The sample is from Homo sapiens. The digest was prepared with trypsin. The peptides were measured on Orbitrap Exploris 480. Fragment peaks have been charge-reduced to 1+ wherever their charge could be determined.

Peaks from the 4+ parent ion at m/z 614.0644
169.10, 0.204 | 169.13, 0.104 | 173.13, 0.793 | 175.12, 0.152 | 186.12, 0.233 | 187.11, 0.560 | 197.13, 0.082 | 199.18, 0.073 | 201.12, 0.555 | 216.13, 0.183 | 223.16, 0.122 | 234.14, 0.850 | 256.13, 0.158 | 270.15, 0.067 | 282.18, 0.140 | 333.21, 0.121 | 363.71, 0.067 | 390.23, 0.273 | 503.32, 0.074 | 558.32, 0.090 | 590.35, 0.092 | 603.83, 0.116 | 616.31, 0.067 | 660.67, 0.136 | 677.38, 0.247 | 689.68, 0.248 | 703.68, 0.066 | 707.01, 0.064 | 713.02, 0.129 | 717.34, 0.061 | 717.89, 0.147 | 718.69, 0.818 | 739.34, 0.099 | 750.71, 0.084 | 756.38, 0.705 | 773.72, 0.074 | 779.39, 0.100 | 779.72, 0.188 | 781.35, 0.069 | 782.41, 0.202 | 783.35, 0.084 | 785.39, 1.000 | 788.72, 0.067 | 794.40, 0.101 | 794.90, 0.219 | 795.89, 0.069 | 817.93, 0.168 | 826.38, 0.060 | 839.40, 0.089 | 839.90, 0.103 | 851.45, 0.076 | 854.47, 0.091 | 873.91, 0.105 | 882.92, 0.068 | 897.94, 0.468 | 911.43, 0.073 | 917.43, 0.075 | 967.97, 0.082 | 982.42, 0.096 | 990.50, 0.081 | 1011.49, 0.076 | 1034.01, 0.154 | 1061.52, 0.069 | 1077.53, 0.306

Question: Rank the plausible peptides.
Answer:
1. VSLSSK[Carbamidomethyl]C[Carbamidomethyl]AEIDREMISSLGVSK | 90%

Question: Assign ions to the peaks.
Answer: 169.10 -> b(2)-H2O, 173.13 -> internal SL-CO, 187.11 -> b(2), 201.12 -> internal SL, 216.13 -> y(2)-H2O, 234.14 -> y(2), 282.18 -> b(3)-H2O, 333.21 -> y(3), 390.23 -> y(4), 503.32 -> y(5), 590.35 -> y(6), 603.83 -> y(11)^2, 660.67 -> y(17)^3, 677.38 -> y(7), 689.68 -> y(18)^3, 717.89 -> y(13)^2, 718.69 -> y(19)^3, 756.38 -> y(20)^3, 782.41 -> y(14)^2, 785.39 -> y(21)^3, 817.93 -> y(15)^2, 897.94 -> y(16)^2, 990.50 -> y(17)^2, 1034.01 -> y(18)^2, 1077.53 -> y(19)^2

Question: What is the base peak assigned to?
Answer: Assignment for m/z 785.39: y(21)^3, i.e. the last 21 residues (SLSSKCAEIDREMISSLGVSK), charge 3+.

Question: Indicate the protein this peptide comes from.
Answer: DNA repair protein RAD50 (RAD50, Q92878), residues 127 to 148.